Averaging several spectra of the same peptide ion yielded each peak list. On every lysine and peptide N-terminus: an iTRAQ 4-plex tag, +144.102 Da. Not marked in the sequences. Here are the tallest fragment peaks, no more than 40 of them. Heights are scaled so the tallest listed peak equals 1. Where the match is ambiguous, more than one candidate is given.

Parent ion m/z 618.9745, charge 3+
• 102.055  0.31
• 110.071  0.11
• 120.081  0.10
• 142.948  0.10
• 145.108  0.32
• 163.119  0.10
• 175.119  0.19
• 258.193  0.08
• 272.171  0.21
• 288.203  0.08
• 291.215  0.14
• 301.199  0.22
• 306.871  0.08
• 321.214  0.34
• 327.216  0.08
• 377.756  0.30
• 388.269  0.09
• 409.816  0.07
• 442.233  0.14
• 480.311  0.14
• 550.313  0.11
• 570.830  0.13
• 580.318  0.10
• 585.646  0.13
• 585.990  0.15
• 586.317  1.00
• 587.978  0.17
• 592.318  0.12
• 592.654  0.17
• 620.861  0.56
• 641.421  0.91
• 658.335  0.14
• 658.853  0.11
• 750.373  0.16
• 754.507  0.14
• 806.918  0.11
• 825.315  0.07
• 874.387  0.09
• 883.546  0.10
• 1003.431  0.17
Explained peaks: 586.317 -> precursor-H3PO4+++; 641.421 -> y4; 321.214 -> y4++; 145.108 -> tag ion; 102.055 -> immonium E; 377.756 -> y5++; 272.171 -> y2; 175.119 -> y1; 1003.431 -> b8-H3PO4; 750.373 -> y12-H3PO4++; 754.507 -> y5; 550.313 -> y8++; 883.546 -> y6; 874.387 -> b7-H3PO4; 258.193 -> b1; 327.216 -> b2-H3PO4; 825.315 -> b6-H2O
Peptide candidates:
  IS[Phospho]DSESEELPKPR [0.85]
  ISDS[Phospho]ESEELPKPR [0.10]
The peaks do not settle the modification site.
Chemical formula: C70[13C]6H128N19[15N]2O30P
Protein match: Protein IWS1 homolog (Iws1, Q8C1D8)
Protein positions: 182-194
Organism: Mus musculus

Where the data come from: Sample source (organism): Mus musculus. Ion dissociation was performed by HCD.